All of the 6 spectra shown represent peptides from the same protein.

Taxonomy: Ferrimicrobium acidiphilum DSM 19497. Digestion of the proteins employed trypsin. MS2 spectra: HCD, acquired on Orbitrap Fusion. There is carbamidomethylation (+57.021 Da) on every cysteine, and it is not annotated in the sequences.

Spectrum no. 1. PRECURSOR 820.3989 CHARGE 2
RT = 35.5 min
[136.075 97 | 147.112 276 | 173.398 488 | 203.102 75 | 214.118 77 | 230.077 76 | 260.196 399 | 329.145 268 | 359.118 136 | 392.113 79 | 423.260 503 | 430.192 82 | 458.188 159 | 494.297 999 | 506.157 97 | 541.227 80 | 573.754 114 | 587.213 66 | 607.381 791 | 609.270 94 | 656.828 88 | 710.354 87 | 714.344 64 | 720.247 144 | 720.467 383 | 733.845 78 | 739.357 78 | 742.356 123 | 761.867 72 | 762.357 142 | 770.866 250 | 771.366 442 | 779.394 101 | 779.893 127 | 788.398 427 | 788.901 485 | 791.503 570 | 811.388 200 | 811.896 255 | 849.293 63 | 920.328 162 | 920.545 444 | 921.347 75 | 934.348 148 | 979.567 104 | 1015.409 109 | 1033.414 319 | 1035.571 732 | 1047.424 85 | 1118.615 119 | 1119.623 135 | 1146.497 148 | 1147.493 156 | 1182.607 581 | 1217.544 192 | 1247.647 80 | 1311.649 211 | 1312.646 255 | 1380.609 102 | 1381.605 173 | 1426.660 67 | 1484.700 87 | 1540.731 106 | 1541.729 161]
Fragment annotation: 136.075: Imm-Y, 147.112: y1, 214.118: b3, 230.077: GGD internal, 260.196: y2, 329.145: b4, 359.118: GGDE internal, 392.113: DEM(ox) internal, 423.260: y3, 430.192: a5, 458.188: b5, 494.297: y4, 541.227: b6-CH4SO, 587.213: b6-H2O, 607.381: y5, 710.354: y13-CH4SO(2+), 720.247: b7, 720.467: y6, 733.845: y13-NH3(2+), 742.356: y13(2+), 762.357: y14-NH3(2+), 770.866: y14(2+), 771.366: y14(2+)+i, 788.398: p-CH4SO(2+), 788.901: p-CH4SO(2+)+i, 791.503: y7, 811.388: p-H2O(2+), 811.896: p-H2O(2+)+i, 849.293: b8, 920.328: b9, 920.545: y8, 1015.409: b10-H2O, 1033.414: b10, 1035.571: y9, 1118.615: y10-CH4SO, 1119.623: y10-CH4SO+i, 1146.497: b11, 1147.493: b11+i, 1182.607: y10, 1217.544: b12, 1247.647: y11-CH4SO, 1311.649: y11, 1312.646: y11+i, 1380.609: b13, 1540.731: y14, 1541.729: y14+i
Match: VGGDEM(ox)DEAIIAYIK, 0.99

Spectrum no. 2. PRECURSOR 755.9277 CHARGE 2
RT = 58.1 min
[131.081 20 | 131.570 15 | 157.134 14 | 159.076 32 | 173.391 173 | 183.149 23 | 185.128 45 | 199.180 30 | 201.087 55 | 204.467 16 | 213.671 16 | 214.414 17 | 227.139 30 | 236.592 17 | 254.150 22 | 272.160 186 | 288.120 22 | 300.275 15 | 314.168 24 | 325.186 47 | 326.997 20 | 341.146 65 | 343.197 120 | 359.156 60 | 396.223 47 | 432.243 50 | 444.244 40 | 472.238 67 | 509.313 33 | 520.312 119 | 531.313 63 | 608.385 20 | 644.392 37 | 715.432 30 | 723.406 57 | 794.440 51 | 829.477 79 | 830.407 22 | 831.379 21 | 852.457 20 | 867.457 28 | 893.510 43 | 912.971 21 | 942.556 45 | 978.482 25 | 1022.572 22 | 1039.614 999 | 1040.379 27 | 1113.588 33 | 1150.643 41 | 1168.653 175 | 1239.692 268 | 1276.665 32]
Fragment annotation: 131.081: a2, 157.134: AI-CO internal, 159.076: b2, 185.128: AI internal, 201.087: AE internal, 254.150: b3-H2O, 272.160: b3, 314.168: IAE internal, 325.186: b4-H2O, 343.197: b4, 396.223: PINA internal, 432.243: y4, 444.244: a5, 472.238: b5, 520.312: y10(2+), 531.313: y5, 644.392: y6, 715.432: y7, 829.477: y8, 867.457: b9, 942.556: y9, 1039.614: y10, 1150.643: y11-H2O, 1168.653: y11, 1239.692: y12
Match: SAIAEPINAIVDAVK, 0.99

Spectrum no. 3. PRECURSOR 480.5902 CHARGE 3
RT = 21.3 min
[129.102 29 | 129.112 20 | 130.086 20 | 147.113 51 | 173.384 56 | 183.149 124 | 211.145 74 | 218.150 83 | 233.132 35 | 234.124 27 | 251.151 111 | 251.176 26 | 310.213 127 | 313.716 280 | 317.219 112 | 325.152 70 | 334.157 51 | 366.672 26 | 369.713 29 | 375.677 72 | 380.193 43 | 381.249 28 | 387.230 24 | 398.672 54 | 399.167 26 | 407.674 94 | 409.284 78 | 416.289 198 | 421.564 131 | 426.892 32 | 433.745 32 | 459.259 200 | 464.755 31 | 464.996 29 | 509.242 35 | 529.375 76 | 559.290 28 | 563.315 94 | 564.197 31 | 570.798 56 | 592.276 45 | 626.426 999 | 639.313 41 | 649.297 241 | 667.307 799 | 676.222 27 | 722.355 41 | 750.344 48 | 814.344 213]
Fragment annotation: 129.102: y1-H2O, 130.086: y1-NH3, 147.113: y1, 183.149: PI-CO internal, 211.145: PI internal, 218.150: y2, 251.151: b2, 310.213: PIV internal, 313.716: y6(2+), 317.219: y3, 325.152: b6-H2O(2+), 334.157: b6(2+), 380.193: b3, 387.230: y7(2+), 398.672: b7-H2O(2+), 407.674: b7(2+), 409.284: PIVV internal, 416.289: y4, 459.259: p-CH4SO(3+), 509.242: b4, 529.375: y5, 592.276: b5-H2O, 626.426: y6, 639.313: a6, 649.297: b6-H2O, 667.307: b6, 750.344: b7-CH4SO, 814.344: b7
Match: LHEETGM(ox)PIVVAK, 0.99

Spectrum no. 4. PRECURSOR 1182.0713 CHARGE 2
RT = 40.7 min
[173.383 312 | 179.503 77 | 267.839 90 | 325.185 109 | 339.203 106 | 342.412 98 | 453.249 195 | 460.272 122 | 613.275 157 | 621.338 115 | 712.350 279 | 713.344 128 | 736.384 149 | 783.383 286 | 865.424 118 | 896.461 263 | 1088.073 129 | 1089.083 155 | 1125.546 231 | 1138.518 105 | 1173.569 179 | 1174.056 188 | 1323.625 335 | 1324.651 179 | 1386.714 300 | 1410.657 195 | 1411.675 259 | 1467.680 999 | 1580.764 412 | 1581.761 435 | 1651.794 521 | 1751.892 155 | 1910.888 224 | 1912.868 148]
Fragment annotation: 325.185: b3, 339.203: PLQ internal, 453.249: b4, 460.272: y4, 613.275: b5, 712.350: b6, 736.384: y6, 783.383: b7, 865.424: y7, 896.461: b8, 1173.569: p-NH3(2+), 1323.625: y11, 1410.657: y12, 1467.680: y13, 1580.764: y14, 1581.761: y14+i, 1651.794: y15, 1910.888: y17
Match: NPLQCVALGSGQCLEEFEALK, 0.99

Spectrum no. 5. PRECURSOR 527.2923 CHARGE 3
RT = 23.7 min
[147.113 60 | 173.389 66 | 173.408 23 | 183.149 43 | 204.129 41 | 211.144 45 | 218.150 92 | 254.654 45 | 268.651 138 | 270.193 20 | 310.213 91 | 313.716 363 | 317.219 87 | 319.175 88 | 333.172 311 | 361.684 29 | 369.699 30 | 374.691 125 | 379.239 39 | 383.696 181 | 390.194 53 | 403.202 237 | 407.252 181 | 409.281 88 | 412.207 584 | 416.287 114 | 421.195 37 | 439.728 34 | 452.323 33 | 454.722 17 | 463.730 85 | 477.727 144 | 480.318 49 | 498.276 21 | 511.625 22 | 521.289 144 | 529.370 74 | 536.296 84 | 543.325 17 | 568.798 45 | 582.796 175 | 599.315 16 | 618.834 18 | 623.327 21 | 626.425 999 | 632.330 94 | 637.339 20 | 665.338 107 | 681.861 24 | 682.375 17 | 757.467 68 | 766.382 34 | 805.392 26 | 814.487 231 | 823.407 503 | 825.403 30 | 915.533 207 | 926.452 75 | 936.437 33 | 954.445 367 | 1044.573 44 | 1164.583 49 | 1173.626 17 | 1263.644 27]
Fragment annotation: 147.113: y1, 183.149: PI-CO internal, 204.129: b3(2+), 211.144: PI internal, 218.150: y2, 268.651: b4(2+), 270.193: b2, 310.213: PIV internal, 313.716: y6(2+), 317.219: y3, 333.172: b5(2+), 374.691: b6-H2O(2+), 379.239: y7(2+), 383.696: b6(2+), 403.202: b7-H2O(2+), 407.252: b3, 409.281: PIVV internal, 412.207: b7(2+), 416.287: y4, 477.727: b8(2+), 480.318: PIVVA internal, 521.289: p-H2O(3+), 529.370: y5, 536.296: b4, 582.796: b10(2+), 623.327: b11-H2O(2+), 626.425: y6, 632.330: b11(2+), 637.339: a5, 665.338: b5, 681.861: b12(2+), 757.467: y7, 766.382: b6, 805.392: b7-H2O, 814.487: y8, 823.407: b7, 915.533: y9, 926.452: a8, 936.437: b8-H2O, 954.445: b8, 1044.573: y10, 1164.583: b10, 1173.626: y11, 1263.644: b11
Match: RLHEETGMPIVVAK, 0.99

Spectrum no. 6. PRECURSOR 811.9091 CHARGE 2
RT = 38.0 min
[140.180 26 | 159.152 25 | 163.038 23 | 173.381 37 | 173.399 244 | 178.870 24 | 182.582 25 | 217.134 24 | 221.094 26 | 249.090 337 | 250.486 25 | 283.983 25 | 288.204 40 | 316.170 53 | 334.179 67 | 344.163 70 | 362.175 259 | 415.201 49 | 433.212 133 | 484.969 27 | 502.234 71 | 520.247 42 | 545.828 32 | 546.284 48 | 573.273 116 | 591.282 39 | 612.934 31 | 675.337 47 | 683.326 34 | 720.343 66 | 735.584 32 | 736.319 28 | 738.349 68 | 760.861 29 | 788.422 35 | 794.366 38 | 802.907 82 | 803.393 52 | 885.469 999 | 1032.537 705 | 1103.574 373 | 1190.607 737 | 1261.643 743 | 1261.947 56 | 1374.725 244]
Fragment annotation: 221.094: a2, 249.090: b2, 288.204: y2, 334.179: a3, 344.163: b3-H2O, 362.175: b3, 415.201: b4-H2O, 433.212: b4, 502.234: b5-H2O, 520.247: b5, 546.284: y4, 573.273: b6-H2O, 591.282: b6, 675.337: y5, 720.343: b7-H2O, 738.349: b7, 788.422: y6, 802.907: p-H2O(2+), 803.393: p-NH3(2+), 885.469: y7, 1032.537: y8, 1103.574: y9, 1190.607: y10, 1261.643: y11, 1374.725: y12
Match: M(ox)TLASAFPLEEELR, 0.99

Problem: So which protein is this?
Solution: Cell shape-determining protein MreB (mreB1, A0A0D8FY42).

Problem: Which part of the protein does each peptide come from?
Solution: VGGDEMDEAIIAYIK (184-198), MTLASAFPLEEELR (215-228), SAIAEPINAIVDAVK (253-267), RLHEETGMPIVVAK (301-314), LHEETGMPIVVAK (302-314), NPLQCVALGSGQCLEEFEALK (315-335).

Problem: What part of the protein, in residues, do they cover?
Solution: Coverage = 79/343 residues = 23%.